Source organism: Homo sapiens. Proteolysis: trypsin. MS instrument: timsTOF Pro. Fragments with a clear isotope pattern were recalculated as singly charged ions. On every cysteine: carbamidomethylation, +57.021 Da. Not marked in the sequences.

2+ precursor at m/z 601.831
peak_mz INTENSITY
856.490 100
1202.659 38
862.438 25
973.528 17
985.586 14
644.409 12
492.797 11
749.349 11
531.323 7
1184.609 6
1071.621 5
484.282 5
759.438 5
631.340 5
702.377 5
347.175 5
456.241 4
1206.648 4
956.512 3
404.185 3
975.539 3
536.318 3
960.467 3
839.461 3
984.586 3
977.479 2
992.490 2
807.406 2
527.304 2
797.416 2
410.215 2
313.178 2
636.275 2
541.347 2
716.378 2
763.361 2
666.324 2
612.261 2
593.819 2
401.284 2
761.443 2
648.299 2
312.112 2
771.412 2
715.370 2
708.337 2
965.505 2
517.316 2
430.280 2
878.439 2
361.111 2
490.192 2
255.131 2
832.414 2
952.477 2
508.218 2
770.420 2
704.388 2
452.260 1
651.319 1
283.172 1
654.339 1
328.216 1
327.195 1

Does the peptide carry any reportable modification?
No modifications to list.

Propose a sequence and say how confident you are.
MSKPDLTAALR
Estimated confidence: 99%

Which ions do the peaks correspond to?
430.280 (y4), 531.323 (y5), 644.409 (y6), 759.438 (y7), 856.490 (y8), 984.586 (y9), 492.797 (y9++), 1071.621 (y10), 536.318 (y10++), 347.175 (b3), 839.461 (y8-NH3), 484.282 (y9-NH3++), 527.304 (y10-H2O++), 654.339 (b6-H2O), 1202.659 (parent)